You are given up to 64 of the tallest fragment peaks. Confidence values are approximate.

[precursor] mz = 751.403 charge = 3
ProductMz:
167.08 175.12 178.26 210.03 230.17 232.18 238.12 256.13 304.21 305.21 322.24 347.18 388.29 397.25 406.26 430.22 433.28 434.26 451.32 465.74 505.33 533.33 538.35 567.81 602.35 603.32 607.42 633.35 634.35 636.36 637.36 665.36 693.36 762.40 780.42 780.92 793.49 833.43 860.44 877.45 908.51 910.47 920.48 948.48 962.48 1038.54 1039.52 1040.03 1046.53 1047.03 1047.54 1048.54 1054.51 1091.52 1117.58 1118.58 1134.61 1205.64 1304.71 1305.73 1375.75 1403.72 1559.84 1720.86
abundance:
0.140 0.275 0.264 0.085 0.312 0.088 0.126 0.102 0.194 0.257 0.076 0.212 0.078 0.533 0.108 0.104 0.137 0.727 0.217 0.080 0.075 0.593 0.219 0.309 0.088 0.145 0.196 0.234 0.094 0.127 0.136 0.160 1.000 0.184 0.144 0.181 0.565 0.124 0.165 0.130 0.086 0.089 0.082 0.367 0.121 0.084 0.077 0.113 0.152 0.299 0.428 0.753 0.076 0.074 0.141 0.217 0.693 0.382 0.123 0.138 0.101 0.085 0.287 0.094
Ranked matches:
  [TMTpro]-EVC[Carbamidomethyl]PSAVAPEDGEK[TMTpro]R | secure, 99%
Calculated monoisotopic mass: 2251.1764 Da; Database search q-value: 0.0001; Neutral mass: 2251.187 Da
Peak assignments:
693.36 b3
434.26 b1
1134.61 y7
533.33 b2
793.49 y4
397.25 y4++
1047.54 b7
1205.64 y8
948.48 b6
567.81 y7++
1559.84 y12
175.12 y1
305.21 cleaved tag
1118.58 b8
607.42 y2
304.21 y2++
780.92 y12++ isotope
860.44 y13++
665.36 a3
603.32 y8++
780.42 y12++
1117.58 y7-NH3
1305.73 y9 isotope
877.45 b5
238.12 internal PSA-H2O
1304.71 y9
406.26 a1
256.13 internal PSA
1375.75 y10
908.51 y5
920.48 a6
505.33 a2

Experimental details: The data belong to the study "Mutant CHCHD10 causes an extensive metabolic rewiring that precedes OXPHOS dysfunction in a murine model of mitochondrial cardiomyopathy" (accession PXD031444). Sample organism: Mus musculus. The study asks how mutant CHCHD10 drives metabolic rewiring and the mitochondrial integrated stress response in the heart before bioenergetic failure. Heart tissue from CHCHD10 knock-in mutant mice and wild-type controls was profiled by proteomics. Sample details: material: heart. The digestion used trypsin. For these measurements the instrument was Orbitrap Fusion Lumos and fragmentation was done by HCD.